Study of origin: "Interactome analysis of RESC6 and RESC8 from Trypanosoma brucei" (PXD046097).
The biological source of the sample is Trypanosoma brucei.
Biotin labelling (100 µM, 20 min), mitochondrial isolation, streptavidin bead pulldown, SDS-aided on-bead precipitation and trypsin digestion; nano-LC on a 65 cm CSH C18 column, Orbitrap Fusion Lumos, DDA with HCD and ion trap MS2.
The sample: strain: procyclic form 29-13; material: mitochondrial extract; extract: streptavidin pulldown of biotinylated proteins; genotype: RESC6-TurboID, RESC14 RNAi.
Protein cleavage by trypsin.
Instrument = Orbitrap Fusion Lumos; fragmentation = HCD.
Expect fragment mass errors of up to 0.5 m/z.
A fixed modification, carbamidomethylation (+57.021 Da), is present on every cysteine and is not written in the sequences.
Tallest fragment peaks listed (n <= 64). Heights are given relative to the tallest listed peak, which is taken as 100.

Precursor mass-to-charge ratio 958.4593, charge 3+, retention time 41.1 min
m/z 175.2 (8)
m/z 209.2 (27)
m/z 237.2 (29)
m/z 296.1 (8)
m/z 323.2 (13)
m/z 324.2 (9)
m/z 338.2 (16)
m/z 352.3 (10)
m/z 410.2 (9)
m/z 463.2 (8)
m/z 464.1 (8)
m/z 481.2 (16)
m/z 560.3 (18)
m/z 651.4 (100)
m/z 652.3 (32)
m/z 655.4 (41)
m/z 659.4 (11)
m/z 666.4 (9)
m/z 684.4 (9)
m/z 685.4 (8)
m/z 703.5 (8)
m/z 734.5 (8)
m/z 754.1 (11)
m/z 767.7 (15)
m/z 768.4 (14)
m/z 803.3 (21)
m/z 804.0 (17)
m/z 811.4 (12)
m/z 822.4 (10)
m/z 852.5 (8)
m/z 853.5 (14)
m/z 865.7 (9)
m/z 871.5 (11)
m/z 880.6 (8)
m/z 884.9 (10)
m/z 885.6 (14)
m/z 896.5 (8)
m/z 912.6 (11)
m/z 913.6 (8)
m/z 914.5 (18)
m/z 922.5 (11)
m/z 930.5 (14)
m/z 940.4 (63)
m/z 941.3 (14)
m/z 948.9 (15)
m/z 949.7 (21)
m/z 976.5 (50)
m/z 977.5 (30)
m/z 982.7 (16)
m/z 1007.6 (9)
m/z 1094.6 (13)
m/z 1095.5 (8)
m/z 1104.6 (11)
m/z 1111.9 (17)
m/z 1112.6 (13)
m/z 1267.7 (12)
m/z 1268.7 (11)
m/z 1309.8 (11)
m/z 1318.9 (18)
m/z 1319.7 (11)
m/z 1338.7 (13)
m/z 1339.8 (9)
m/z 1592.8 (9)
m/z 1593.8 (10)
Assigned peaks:
175.2 y1
338.2 y2
651.4 y5
976.5 y8
1104.6 y9
1267.7 y10
1338.7 y11
734.5 y12^2
853.5 y14^2
1318.9 y22^2
912.6 y23^3
237.2 b2
352.3 b3
481.2 b4
852.5 b7
703.5 b12^2
884.9 b15^2
948.9 b16^2
1111.9 b19^2
1309.8 y22-H2O^2
463.2 b4-H2O
209.2 a2
803.3 b14^2 or y13^2
652.3 y5 M+1
977.5 y8 M+1
1339.8 y11 M+1
Sequence: HVDESHFLTTTHEAYKPIDPSEYR isolated at M+1 - high
Chemical formula: C128H186N34O42
Theoretical neutral mass: 2871.3464 Da
Bonds covered: 14 of 23
Protein match: Microtubule-associated protein P320 (P21787)
Protein's organism: Trypanosoma brucei